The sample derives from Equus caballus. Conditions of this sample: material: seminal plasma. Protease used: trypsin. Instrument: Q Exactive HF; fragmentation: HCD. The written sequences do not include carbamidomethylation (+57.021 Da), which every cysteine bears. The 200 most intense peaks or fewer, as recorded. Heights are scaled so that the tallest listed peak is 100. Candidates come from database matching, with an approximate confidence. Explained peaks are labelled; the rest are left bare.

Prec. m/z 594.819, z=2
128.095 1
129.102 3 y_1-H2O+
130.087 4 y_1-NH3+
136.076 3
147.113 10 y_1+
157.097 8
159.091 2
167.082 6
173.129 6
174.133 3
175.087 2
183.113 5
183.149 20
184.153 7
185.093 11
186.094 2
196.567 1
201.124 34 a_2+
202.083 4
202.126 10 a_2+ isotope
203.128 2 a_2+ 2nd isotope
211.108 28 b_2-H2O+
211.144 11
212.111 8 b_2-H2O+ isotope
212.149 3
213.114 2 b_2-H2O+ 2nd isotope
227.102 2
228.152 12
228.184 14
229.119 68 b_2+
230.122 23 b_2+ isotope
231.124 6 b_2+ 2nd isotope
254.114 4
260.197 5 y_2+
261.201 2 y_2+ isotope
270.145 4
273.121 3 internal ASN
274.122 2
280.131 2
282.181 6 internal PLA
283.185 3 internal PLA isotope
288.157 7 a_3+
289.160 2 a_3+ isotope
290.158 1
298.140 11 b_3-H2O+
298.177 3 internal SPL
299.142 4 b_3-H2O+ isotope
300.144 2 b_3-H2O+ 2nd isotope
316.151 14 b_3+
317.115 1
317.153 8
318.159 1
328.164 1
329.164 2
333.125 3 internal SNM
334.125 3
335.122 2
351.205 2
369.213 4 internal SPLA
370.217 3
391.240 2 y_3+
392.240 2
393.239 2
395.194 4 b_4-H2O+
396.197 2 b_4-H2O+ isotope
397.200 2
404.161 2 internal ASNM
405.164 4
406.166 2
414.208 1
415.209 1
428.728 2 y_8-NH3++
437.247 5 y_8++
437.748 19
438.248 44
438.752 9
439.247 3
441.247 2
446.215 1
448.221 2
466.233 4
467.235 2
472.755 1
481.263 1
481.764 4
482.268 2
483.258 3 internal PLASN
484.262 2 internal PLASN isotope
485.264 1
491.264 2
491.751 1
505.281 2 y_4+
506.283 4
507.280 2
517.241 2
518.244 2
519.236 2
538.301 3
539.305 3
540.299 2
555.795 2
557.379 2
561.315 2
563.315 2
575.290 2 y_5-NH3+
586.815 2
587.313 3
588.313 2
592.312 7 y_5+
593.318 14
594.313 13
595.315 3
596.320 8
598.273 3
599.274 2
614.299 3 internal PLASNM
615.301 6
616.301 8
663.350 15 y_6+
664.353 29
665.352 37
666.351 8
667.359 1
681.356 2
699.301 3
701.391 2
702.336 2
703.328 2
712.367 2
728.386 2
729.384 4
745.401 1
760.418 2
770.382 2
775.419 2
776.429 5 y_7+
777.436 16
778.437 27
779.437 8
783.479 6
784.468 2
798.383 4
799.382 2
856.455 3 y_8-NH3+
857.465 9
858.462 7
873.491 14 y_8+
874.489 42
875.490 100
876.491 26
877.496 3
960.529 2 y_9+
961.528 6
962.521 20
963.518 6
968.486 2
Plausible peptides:
1) [Formyl]-TVSPLASNMLK (strong)
Modifications: formylation on the N-terminus
Molecular formula: C51H89N13O17S
Share of listed intensity explained: 31%
Cleavages seen: 9 of 10
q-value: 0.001
Observed mass: 1187.623 Da
Stretches of unproven order: T1-V2